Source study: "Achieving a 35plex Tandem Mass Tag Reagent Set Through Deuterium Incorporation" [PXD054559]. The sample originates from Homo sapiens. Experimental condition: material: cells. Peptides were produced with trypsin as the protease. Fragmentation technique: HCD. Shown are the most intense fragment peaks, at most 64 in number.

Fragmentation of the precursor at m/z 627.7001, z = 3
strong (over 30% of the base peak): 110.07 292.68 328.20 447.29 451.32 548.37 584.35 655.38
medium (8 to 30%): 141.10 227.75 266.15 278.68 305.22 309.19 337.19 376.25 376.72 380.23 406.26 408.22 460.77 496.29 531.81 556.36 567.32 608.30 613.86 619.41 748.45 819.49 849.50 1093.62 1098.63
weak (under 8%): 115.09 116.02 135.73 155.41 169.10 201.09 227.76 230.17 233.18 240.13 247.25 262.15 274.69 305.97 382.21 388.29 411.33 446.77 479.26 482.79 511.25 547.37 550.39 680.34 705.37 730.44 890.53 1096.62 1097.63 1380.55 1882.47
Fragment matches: y1 (451.32); y2 (548.37); y2++ (274.69); y3 (619.41); y4 (748.45); y5 (819.49); y6 (890.53); y10++ (613.86); b1 (376.25); b2 (447.29); b3 (584.35); b3++ (292.68); b4 (655.38); b4++ (328.20); b5++ (376.72); b7++ (460.77); b8++ (496.29); b9++ (531.81); b10++ (567.32); y4-H2O (730.44); a3 (556.36); internal AP-CO (141.10); internal AP (169.10); internal AE (201.09); internal PAA (240.13); internal APP (266.15); internal APPA (337.19); internal PAAAA (382.21); internal PPAAA (408.22); internal PPAAAA (479.26); imm H (110.07); whole tag (305.22)
Suggested sequence: [TMTpro]-AAHAPPAAAAEAPK[TMTpro]
P(correct): 0.99
Modifications: a TMTpro tag on the N-terminus and a TMTpro tag on K14 | Molecular formula: C72[13C]14H139N19[15N]4O23 | Precursor mass error: +1.0 ppm | Bonds covered: 12 of 13 | Organism: Homo sapiens | Neutral mass: 1880.078 Da | Order taken from the database: P6-A7